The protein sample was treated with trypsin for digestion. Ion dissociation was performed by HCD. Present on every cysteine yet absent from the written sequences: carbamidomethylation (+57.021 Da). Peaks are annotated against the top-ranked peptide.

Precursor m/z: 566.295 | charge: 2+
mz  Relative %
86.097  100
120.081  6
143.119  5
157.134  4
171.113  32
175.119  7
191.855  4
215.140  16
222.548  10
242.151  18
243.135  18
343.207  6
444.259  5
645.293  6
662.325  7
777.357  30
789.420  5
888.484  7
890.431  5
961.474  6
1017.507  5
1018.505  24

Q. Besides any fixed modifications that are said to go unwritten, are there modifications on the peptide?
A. Yes, the peptide has dioxidation on W6.

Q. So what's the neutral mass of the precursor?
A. The value is 1130.575 Da, the product of (m/z − 1.00728) and 2.

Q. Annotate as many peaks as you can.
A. 175.12 -> y1 +R, 343.21 -> y3 +PA, 444.26 -> y4 +T, 662.33 -> y5 +W[+31.9898], 777.36 -> y6 +D, 890.43 -> y7 +L, 961.47 -> y8 +A, 1018.51 -> y9 +G, 171.11 -> b2 +IG, 242.15 -> b3 +A, 645.29 -> y5-NH3, 143.12 -> a2, 86.10 -> immonium L/I

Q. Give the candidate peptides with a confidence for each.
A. IGALDW[+31.9898]TPAR - 90%

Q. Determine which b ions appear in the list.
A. b2 and b3.

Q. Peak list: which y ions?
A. y1, y3, y4, y5, y6, y7, y8 and y9.

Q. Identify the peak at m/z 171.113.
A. m/z 171.113 is due to b2, that is, the first 2 residues (IG), charge 1+.